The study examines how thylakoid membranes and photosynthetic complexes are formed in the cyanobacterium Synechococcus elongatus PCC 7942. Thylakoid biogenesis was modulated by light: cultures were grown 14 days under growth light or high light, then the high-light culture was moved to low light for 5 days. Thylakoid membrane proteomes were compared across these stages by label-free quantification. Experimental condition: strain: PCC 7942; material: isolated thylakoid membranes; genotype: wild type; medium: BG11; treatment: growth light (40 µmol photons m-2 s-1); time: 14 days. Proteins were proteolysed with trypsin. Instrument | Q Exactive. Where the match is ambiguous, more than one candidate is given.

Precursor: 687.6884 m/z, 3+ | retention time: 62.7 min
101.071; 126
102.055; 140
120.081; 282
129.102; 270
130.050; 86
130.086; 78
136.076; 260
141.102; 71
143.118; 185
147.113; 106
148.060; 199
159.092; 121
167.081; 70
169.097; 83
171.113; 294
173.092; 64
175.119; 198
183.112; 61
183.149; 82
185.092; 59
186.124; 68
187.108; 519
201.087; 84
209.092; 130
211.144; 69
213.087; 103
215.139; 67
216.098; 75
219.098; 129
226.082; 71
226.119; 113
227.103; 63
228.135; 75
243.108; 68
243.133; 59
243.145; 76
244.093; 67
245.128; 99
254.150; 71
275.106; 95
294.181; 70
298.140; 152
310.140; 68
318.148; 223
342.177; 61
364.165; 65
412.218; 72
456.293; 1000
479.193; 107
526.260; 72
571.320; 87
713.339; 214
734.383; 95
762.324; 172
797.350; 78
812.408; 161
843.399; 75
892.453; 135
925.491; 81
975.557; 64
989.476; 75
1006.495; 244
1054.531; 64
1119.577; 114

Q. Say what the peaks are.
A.
imm(Q) 101.07
imm(Y) 136.08
a2 143.12
b2 171.11
y1 175.12
b3-CH4SO 254.15
b3 318.15
VQN internal 342.18
PSVQ internal 412.22
y4 456.29
PSVQN internal 526.26
y5 571.32
y6 734.38
b8 843.40
y8 892.45
y9-NH3 989.48
y9 1006.50
y10 1119.58

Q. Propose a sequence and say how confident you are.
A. AVM[Oxidation]PSVQNVLNGTYDPLAR
Match probability: 99%

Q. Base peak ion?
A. You are looking at y4 at m/z 456.293, which corresponds to the last 4 residues (PLAR), charge 1+.

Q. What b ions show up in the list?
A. b2, b3 and b8.

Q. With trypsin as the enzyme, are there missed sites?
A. No.